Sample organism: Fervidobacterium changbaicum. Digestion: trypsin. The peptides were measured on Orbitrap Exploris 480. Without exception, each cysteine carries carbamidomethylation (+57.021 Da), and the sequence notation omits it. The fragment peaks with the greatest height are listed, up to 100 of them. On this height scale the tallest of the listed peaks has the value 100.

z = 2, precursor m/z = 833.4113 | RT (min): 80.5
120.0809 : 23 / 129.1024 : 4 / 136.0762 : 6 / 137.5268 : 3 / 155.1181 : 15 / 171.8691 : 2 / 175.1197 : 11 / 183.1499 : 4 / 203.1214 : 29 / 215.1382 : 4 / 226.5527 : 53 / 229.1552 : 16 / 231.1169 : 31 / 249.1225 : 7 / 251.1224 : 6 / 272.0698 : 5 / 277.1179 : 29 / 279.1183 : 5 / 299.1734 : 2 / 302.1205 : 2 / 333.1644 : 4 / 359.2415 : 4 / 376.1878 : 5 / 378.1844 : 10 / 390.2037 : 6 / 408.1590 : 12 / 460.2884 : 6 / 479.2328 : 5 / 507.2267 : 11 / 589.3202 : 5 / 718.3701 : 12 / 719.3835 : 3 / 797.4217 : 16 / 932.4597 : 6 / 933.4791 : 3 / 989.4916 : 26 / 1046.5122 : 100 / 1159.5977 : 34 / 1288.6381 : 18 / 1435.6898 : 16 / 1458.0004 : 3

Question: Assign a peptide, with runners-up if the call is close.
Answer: VMFEIGGVDEETAIR
Confidence: 99%

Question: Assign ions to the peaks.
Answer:
immonium F: 120.08
y1+: 175.12
a2+: 203.12
b2+: 231.12
FE-CO internal: 249.12
MF-CO internal: 251.12
FE internal: 277.12
MF internal: 279.12
y3+: 359.24
b3+: 378.18
FEI internal: 390.20
MFE internal: 408.16
y4+: 460.29
a4+: 479.23
b4+: 507.23
y6+: 718.37
y8+: 932.46
y9+: 989.49
y10+: 1046.51
y11+: 1159.60
y12+: 1288.64
y13+: 1435.69

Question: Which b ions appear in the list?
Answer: b2, b3 and b4.